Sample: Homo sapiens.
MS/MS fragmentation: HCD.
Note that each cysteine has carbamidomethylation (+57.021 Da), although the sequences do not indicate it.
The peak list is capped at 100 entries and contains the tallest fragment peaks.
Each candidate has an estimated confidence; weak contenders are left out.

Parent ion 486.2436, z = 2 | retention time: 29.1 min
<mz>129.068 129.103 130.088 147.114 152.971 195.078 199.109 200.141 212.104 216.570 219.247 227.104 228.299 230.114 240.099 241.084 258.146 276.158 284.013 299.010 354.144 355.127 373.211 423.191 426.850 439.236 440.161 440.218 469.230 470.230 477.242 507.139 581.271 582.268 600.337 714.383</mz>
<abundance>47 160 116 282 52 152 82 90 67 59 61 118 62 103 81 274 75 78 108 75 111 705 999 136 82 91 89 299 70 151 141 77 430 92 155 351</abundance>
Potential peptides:
1) QENINPEK, probability 0.99
Modified residues: none | Formula: C40H66N12O16 | Explained intensity: 75% | Cleavages seen: 5 of 7 | Protein: Cyclin-A2 (CCNA2, P20248) | Neutral mass: 970.473 Da | Order not fixed by the main ion series: Q1-E2, I4-N5
Annotated peaks: 147.114 is y1 +K, 276.158 is y2 +E, 373.211 is y3 +P, 600.337 is y5 +IN, 714.383 is y6 +N, 129.103 is y1-H2O, 130.088 is y1-NH3, 258.146 is y2-H2O, 470.230 is y4-NH3, 240.099 is b2-H2O, 241.084 is b2-NH3, 354.144 is b3-H2O, 355.127 is b3-NH3, 581.271 is b5-H2O, 230.114 is a2, 477.242 is prec-H2O(2+), 199.109 is int. PE-CO, 212.104 is int. NP, 227.104 is int. PE, 439.236 is int. NINP